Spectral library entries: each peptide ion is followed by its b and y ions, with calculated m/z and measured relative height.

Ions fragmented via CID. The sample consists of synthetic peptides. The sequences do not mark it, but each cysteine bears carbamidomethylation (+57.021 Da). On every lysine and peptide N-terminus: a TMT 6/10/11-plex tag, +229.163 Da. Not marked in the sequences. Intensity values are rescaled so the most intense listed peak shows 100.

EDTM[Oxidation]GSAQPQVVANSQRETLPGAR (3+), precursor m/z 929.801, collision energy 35
400.230	25	y4
474.240	75	b2
861.966	50	y16^2+
1033.541	25	y20^2+
1065.472	25	b8
1087.521	25	b18^2+
1157.582	100	y22^2+
1162.525	50	b9
1194.587	75	b20^2+
1215.095	25	y23^2+
1307.142	25	b23^2+

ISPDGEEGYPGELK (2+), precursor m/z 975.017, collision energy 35
343.254	13	b1
376.276	13	y1
430.286	20	b2
489.360	19	y2
618.402	3	y3
642.366	95	b4
675.424	3	y4
699.387	2	b5
760.378	4	y12^2+
772.477	97	y5
803.894	5	y13^2+
828.430	16	b6
935.540	8	y6
957.473	23	b7
992.561	28	y7
1014.494	11	b8
1121.604	15	y8
1177.557	47	b9
1250.647	3	y9
1274.610	2	b10
1307.668	100	y10
1331.632	2	b11
1422.695	5	y11
1460.674	16	b12
1519.748	30	y12
1573.758	11	b13
1606.780	26	y13

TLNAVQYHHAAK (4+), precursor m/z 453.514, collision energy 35
331.218	5	b1
361.868	4	y7^3+
394.891	16	y8^3+
396.738	11	y5^2+
418.570	9	y9^3+
444.302	11	b2
447.313	4	y2
456.584	2	y10^3+
478.269	20	y6^2+
479.260	57	b11^3+
518.350	11	y3
542.298	71	y7^2+
558.345	41	b3
591.833	27	y8^2+
627.351	21	y9^2+
629.382	100	b4
647.349	11	b9^2+
655.409	11	y4
728.450	11	b5
856.509	2	b6

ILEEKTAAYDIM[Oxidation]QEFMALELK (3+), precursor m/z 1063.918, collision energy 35
343.254	8	b1
376.276	23	y1
401.765	1	y5^2+
456.338	4	b2
489.360	25	y2
536.344	3	b5^2+
585.381	7	b3
586.868	7	b6^2+
605.341	3	y8^2+
618.402	25	y3
622.387	12	b7^2+
657.905	14	b8^2+
714.424	8	b4
731.486	30	y4
739.437	18	b9^2+
742.888	3	y10^2+
796.950	100	b10^2+
799.430	4	y11^2+
802.524	34	y5
853.492	36	b11^2+
927.010	11	b12^2+
933.564	40	y6
938.475	7	y13^2+
973.994	8	y14^2+
991.039	23	b13^2+
1009.512	8	y15^2+
1055.561	8	b14^2+
1071.681	7	b5
1080.632	19	y7
1129.095	12	b15^2+
1172.729	8	b6
1194.615	26	b16^2+
1209.675	12	y8
1230.134	10	b17^2+
1238.665	7	y17^2+
1243.766	7	b7
1286.676	18	b18^2+
1303.187	4	y18^2+
1314.803	7	b8
1337.734	10	y9
1351.197	7	b19^2+
1367.708	7	y19^2+
1424.250	4	y20^2+
1477.867	7	b9
1484.769	10	y10
1592.894	5	b10
1597.853	4	y11
1705.978	4	b11
1712.880	3	y12

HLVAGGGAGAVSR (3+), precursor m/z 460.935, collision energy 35
175.119	2	y1
240.660	6	b2^2+
262.151	9	y2
280.661	4	y6^2+
290.194	48	b3^2+
309.172	4	y7^2+
325.713	69	b4^2+
337.683	6	y8^2+
354.224	46	b5^2+
361.219	23	y3
366.193	9	y9^2+
367.229	15	b1
382.734	45	b6^2+
401.712	42	y10^2+
411.245	92	b7^2+
432.257	29	y4
446.764	85	b8^2+
451.246	10	y11^2+
475.274	31	b9^2+
480.313	29	b2
489.278	100	y5
507.788	2	y12^2+
510.793	30	b10^2+
560.315	29	y6
579.382	42	b3
603.843	4	b12^2+
617.337	23	y7
650.419	11	b4
674.358	23	y8
707.440	5	b5
731.379	37	y9
764.462	4	b6
802.417	29	y10
821.483	3	b7

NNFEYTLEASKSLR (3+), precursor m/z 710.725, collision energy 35
344.213	14	b1
366.750	3	y4^2+
375.235	6	y3
410.266	6	y5^2+
445.785	81	y6^2+
458.256	19	b2
510.306	11	y7^2+
566.848	14	y8^2+
605.324	25	b3
617.372	17	y9^2+
698.904	56	y10^2+
732.493	8	y4
734.367	72	b4
763.425	17	y11^2+
819.525	19	y5
836.959	25	y12^2+
878.470	36	b11^2+
890.562	25	y6
893.980	42	y13^2+
897.430	28	b5
921.986	36	b12^2+
978.528	100	b13^2+
998.478	22	b6
1019.605	19	y7
1111.562	6	b7
1132.689	11	y8
1233.736	8	y9
1240.605	25	b8
1396.800	6	y10

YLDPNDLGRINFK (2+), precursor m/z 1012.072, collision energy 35
376.276	2	y1
393.234	5	b1
506.318	5	b2
523.344	3	y2
538.843	14	y7^2+
596.356	1	y8^2+
621.345	55	b3
637.387	3	y3
653.377	1	y9^2+
693.883	2	b10^2+
701.904	100	y10^2+
750.471	4	y4
759.417	1	y11^2+
824.438	1	b12^2+
832.440	1	b5
947.467	24	b6
963.594	3	y6
1060.551	2	b7
1076.678	31	y7
1191.705	2	y8
1273.674	1	b9
1386.758	4	b10
1402.800	50	y10
1500.801	1	b11
1517.827	2	y11
1630.911	1	y12

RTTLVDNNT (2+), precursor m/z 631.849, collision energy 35
351.229	1	b4^2+
386.271	4	b1
400.763	4	b5^2+
458.277	100	b6^2+
515.298	5	b7^2+
572.320	15	b8^2+
588.367	2	b3
701.451	3	b4
800.519	5	b5
915.546	5	b6
1029.589	2	b7